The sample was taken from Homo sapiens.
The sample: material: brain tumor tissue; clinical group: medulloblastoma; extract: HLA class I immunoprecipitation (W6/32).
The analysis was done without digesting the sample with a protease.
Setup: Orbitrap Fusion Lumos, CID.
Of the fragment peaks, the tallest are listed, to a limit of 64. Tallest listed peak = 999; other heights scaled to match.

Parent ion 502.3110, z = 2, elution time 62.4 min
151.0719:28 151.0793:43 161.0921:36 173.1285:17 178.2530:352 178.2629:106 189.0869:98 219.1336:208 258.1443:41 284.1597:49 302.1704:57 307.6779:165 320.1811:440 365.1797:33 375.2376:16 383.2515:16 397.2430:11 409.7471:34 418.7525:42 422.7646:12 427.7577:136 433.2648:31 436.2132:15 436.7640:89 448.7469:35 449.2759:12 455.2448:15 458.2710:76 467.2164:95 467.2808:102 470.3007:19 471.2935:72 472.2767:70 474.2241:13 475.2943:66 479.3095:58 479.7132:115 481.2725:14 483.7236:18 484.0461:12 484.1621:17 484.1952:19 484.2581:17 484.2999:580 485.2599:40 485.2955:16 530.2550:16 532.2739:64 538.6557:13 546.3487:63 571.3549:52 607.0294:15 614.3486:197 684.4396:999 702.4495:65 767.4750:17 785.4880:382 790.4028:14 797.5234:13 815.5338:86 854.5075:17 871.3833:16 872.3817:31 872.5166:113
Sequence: STIRLLTSL, 99%
PTMs: none
Elemental formula: C44H82N12O14
Matched intensity: 53%
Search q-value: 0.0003
Neutral mass: 1002.607 Da
Identified fragments:
151.0719 28 unknown
151.0793 43 unknown
161.0921 36 a(2)
173.1285 17 unknown
178.2530 352 unknown
178.2629 106 unknown
189.0869 98 b(2)
219.1336 208 y(2)
258.1443 41 unknown
284.1597 49 b(3)-H2O
302.1704 57 b(3)
307.6779 165 unknown
320.1811 440 y(3)
365.1797 33 unknown
375.2376 16 unknown
383.2515 16 unknown
397.2430 11 unknown
409.7471 34 unknown
418.7525 42 unknown
422.7646 12 unknown
427.7577 136 b(8)-H2O²⁺
433.2648 31 y(4)
436.2132 15 unknown
436.7640 89 b(8)²⁺
448.7469 35 unknown
449.2759 12 unknown
455.2448 15 unknown
458.2710 76 b(4)
467.2164 95 unknown
467.2808 102 unknown
470.3007 19 unknown
471.2935 72 unknown
472.2767 70 unknown
474.2241 13 unknown
475.2943 66 unknown
479.3095 58 unknown
479.7132 115 unknown
481.2725 14 unknown
483.7236 18 unknown
484.0461 12 unknown
484.1621 17 unknown
484.1952 19 unknown
484.2581 17 unknown
484.2999 580 unknown
485.2599 40 unknown
485.2955 16 unknown
530.2550 16 unknown
532.2739 64 unknown
538.6557 13 unknown
546.3487 63 y(5)
571.3549 52 b(5)
607.0294 15 unknown
614.3486 197 unknown
684.4396 999 b(6)
702.4495 65 y(6)
767.4750 17 b(7)-H2O
785.4880 382 b(7)
790.4028 14 unknown
797.5234 13 y(7)-H2O
815.5338 86 y(7)
854.5075 17 b(8)-H2O
871.3833 16 unknown
872.3817 31 unknown
872.5166 113 b(8)